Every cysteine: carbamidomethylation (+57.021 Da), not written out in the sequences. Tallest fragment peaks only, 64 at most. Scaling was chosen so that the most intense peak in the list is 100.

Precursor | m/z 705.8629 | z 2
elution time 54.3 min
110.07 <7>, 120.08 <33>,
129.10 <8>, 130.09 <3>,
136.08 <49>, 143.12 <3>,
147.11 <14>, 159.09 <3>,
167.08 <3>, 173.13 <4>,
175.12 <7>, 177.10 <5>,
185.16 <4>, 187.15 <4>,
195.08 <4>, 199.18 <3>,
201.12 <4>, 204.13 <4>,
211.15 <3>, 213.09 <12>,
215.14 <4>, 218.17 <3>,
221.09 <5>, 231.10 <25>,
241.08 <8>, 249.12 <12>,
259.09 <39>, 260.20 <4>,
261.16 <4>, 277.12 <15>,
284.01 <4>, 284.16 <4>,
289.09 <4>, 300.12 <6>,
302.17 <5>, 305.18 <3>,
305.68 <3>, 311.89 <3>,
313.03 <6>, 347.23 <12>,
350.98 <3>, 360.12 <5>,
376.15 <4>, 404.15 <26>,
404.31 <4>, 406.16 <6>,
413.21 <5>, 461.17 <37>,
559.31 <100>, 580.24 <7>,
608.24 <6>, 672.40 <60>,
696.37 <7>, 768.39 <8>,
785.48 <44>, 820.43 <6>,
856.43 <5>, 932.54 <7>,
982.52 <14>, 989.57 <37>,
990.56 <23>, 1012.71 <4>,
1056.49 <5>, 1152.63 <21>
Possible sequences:
1. EEYGFLLPDSLK: 99%
Mass error: +2.4 ppm | Matched intensity: 73% | Backbone bonds with an ion: 9 of 11 | Species: Homo sapiens | Precursor neutral mass: 1409.711 Da
Ions assigned: 120.08: imm. F | 129.10: y1-H2O | 130.09: y1-NH3 | 136.08: imm. Y | 147.11: y1 | 173.13: internal SL-CO | 201.12: internal SL | 211.15: internal LP | 213.09: internal PD | 221.09: internal YG | 231.10: a2 | 241.08: b2-H2O | 259.09: b2 | 260.20: y2 | 261.16: internal FL | 300.12: internal PDS | 347.23: y3 | 404.15: b3-H2O | 413.21: internal LPDS | 461.17: b4-H2O | 559.31: y5 | 608.24: b5-H2O | 672.40: y6 | 785.48: y7 | 932.54: y8 | 989.57: y9 | 1152.63: y10

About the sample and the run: Sample origin: Homo sapiens. How were the ions fragmented? By HCD.